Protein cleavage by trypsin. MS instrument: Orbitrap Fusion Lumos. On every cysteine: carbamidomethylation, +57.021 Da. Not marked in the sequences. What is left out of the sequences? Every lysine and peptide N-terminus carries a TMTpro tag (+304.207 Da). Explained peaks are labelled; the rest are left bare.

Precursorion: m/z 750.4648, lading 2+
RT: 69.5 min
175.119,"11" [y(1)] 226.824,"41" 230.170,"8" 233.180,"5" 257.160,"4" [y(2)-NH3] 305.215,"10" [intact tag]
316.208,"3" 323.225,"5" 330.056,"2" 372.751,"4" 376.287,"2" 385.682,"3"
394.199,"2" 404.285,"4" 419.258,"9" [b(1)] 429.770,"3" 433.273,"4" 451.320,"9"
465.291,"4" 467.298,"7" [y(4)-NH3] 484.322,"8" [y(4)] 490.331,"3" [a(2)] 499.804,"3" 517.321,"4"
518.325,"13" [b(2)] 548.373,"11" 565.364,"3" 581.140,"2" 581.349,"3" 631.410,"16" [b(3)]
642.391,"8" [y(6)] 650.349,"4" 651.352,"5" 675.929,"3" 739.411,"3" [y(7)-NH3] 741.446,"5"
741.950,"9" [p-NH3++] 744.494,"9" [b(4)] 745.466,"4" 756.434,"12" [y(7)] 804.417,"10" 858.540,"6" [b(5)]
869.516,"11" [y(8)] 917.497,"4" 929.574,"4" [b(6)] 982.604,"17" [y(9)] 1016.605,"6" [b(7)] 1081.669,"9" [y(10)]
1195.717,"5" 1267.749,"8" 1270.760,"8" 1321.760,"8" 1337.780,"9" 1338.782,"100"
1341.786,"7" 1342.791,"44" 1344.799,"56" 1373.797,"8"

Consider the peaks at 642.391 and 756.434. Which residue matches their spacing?
The peaks are 114.043 apart, matching asparagine (N) with residue mass 114.043.

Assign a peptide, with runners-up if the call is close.
- NVLINASPIVR (firm)

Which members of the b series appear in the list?
b1, b2, b3, b4, b5, b6 and b7.

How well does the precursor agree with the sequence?
The error is -0.4 ppm, given a calculated m/z of 750.4651.

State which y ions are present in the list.
y1, y4, y6, y7, y8, y9 and y10.